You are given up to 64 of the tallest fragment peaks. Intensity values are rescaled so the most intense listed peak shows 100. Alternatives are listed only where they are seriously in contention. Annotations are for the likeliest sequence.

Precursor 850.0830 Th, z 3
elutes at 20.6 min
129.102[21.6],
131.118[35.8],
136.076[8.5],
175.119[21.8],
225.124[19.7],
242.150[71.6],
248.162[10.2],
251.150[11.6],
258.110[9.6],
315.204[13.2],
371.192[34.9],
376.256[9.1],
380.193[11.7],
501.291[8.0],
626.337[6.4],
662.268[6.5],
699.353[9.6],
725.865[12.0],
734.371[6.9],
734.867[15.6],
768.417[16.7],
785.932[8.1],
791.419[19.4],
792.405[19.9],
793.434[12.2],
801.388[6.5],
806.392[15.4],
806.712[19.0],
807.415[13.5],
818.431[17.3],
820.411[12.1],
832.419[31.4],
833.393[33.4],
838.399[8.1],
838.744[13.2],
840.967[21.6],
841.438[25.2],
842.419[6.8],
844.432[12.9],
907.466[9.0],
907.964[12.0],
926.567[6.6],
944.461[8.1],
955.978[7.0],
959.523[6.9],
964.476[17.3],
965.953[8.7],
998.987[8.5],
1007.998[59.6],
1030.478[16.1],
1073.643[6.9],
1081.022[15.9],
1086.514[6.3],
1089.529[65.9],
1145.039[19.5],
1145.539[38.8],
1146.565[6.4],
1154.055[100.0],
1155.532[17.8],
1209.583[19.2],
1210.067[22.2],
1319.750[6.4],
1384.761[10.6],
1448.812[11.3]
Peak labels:
  248.162 y2 +TK
  376.256 y3 +K
  626.337 y10++
  768.417 y13++ +GQV
  907.466 y15++ +DY
  964.476 y16++ +N
  1007.998 y17++ +S
  1089.529 y18++ +Y
  1154.055 y19++ +E
  242.150 b2 +LQ
  371.192 b3 +E
  129.102 y1-H2O
  841.438 y14-NH3++
  955.978 y16-NH3++
  998.987 y17-H2O++
  1081.022 y18-NH3++
  1145.039 y19-H2O++
  1145.539 y19-NH3++
  1209.583 y20-NH3++
  225.124 b2-NH3
  258.110 internal QE
  136.076 imm. Y
  907.964 y15++ isotope
Peptide: LQEYSNDYGQVEGRFEEKKTK
Confidence: 0.90
Monoisotopic mass: 2547.2241 Da
Protein: Ferredoxin (Amuc_1611, B2ULY7)
Protein positions: 130-150
Taxon: Akkermansia muciniphila
Neutral mass: 2547.227 Da

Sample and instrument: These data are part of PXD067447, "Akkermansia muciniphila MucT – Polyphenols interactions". Species sampled: Akkermansia muciniphila ATCC BAA-835. Experimental condition: strain: MucT (ATCC BAA-835); material: cells; medium: basal medium; treatment: vehicle control; time: 12 h. The enzyme used for digestion was trypsin. Acquisition details: instrument Orbitrap Exploris 480, fragmentation HCD.